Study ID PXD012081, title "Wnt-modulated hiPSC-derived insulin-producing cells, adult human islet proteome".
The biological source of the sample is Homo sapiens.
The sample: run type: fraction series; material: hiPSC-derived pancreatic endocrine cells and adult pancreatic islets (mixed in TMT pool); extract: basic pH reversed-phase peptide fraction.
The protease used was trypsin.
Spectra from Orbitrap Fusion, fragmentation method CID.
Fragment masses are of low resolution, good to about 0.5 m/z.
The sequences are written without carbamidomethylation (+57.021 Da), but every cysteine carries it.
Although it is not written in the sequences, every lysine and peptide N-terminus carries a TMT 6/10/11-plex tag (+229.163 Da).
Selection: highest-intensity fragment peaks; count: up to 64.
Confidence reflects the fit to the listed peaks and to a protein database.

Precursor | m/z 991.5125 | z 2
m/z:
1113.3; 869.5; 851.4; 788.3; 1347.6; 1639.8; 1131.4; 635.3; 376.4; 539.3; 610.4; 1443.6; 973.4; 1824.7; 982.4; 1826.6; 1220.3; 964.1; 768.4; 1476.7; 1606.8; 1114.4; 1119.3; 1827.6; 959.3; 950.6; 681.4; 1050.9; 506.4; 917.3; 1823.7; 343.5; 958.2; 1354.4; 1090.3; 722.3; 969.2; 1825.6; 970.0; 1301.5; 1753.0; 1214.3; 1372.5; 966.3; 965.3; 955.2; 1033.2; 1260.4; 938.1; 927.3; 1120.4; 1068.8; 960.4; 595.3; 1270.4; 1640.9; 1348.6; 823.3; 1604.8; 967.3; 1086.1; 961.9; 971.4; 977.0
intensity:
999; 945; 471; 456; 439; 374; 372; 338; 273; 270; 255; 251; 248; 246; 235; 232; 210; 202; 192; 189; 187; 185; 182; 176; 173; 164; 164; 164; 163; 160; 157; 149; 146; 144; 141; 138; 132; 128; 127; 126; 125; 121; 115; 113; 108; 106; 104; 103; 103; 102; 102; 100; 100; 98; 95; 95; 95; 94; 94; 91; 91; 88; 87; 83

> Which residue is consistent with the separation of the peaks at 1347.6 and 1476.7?
It works out to 129.1, which fits glutamate (E) (residue mass 129.0).

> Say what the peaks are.
y1 376.4; y2 539.3; y3 610.4; y4 681.4; y5 768.4; y6 869.5; y8 1131.4; y10 1347.6; y11 1476.7; y12 1639.8; b2 506.4; b3 635.3; b4 722.3; b5 851.4; b9 1301.5; b10 1372.5; b11 1443.6; b12 1606.8; precursor-H2O²⁺ 982.4; y10 13C 1348.6; y12 13C 1640.9

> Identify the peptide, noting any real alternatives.
LYESEFDTSAAYK
Reliability: 0.99
Close rivals: nothing close